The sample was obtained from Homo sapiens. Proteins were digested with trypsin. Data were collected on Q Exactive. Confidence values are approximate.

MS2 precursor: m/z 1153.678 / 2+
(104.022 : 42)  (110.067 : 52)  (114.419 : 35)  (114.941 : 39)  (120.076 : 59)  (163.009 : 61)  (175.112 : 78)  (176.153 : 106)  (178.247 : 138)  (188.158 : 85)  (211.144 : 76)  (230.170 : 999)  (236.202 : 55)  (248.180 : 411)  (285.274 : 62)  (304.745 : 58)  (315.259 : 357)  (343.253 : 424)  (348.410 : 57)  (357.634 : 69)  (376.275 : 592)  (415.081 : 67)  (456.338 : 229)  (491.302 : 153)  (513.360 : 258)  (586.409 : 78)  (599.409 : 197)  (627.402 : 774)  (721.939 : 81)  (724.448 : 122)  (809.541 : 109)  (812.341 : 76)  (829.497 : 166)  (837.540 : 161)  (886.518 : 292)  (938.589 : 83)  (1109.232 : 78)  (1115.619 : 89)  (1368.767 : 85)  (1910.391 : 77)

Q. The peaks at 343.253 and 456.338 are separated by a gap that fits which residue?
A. Observed 113.085, residue mass 113.084, matched to leucine or isoleucine (L/I).

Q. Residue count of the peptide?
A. Number of residues: 18.

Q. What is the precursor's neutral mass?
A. Taking the proton mass 1.00728 off the m/z and then multiplying by 2 gives 2305.341 Da.

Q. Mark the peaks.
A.
m/z 376.275: y1 +K(tmt)
m/z 491.302: y2 +D
m/z 829.497: y5 +PQI
m/z 886.518: y6 +G
m/z 1115.619: y8 +TQ
m/z 1368.767: y11 +PGV
m/z 343.253: b1 +(tmt)-I
m/z 456.338: b2 +L
m/z 513.360: b3 +G
m/z 627.402: b4 +N
m/z 724.448: b5 +P
m/z 837.540: b6 +L
m/z 938.589: b7 +T
m/z 315.259: a1
m/z 599.409: a4
m/z 809.541: a6
m/z 211.144: int. PL
m/z 230.170: cleaved tag

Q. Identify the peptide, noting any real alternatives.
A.
* (tmt)-ILGNPLTPGVTQGPQIDK(tmt), probability 99%

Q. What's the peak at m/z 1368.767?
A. The peak at m/z 1368.767 comes from y11, that is, the last 11 residues (PGVTQGPQIDK), charge 1+.

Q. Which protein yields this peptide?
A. Aldehyde dehydrogenase 1A1 (ALDH1A1, P00352), residues 331 to 348.

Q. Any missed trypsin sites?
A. No missed sites.